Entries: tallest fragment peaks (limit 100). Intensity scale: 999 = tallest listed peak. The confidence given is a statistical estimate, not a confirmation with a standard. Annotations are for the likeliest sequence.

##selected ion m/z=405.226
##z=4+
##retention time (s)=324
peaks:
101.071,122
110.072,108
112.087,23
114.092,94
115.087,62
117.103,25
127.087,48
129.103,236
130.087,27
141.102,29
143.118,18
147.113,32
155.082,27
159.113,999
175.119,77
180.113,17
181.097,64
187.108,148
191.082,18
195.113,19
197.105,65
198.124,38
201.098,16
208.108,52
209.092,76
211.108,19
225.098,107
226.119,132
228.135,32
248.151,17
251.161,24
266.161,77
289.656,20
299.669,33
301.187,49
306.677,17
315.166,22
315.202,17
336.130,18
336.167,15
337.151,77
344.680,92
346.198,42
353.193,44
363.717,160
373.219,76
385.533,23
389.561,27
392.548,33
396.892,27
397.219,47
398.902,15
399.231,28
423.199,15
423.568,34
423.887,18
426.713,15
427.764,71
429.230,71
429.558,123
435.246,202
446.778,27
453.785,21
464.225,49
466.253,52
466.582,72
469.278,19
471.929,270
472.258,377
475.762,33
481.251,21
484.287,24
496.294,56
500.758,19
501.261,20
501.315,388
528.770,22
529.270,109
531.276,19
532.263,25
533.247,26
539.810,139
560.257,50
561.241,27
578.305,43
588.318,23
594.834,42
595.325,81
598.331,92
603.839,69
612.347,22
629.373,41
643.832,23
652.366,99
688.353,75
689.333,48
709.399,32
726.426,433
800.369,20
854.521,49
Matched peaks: 159.113 (a2+), 726.426 (y6+), 501.315 (y4+), 129.103 (y1-H2O+), 435.246 (y11+++), 363.717 (y6++), 187.108 (b2+), 539.810 (y9++), 226.119 (internal QP), 101.071 (imm Q), 110.072 (imm H), 225.098 (internal SH), 652.366 (y11++), 595.325 (y10-NH3++), 266.161 (internal HK), 427.764 (y7++), 603.839 (y10++), 197.105 (internal SH-CO), 496.294 (y8++), 854.521 (y7+), 353.193 (internal SHK), 578.305 (internal PQSHK), 594.834 (y10-H2O++), 629.373 (y5+), 198.124 (internal QP-CO), 147.113 (y1+), 228.135 (internal VQ), 709.399 (y6-NH3+), 130.087 (y1-NH3+), 484.287 (y4-NH3+), 251.161 (y4++), 112.087 (imm R-NH3), 315.166 (b3+), 612.347 (y5-NH3+), 481.251 (internal QSHK), 306.677 (y5-NH3++)
Candidate: SVQPQSHKPQPTRK
Match probability: 0.99
Modifications: none | Molecular formula: C69H116N24O21 | Theoretical neutral mass: 1616.8747 Da | Share of listed intensity explained: 58% | Cleavages seen: 10 of 13 | Protein: La-related protein 1 (LARP1, Q6PKG0) | Protein's organism: Homo sapiens | Measured neutral mass: 1616.875 Da | Stretches of unproven order: S1-V2, P11-R13

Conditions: Taxon: Homo sapiens. Experimental condition: strain: HEK293; material: cells; fraction: 04. Protease used: trypsin. Peptide fragmentation: HCD.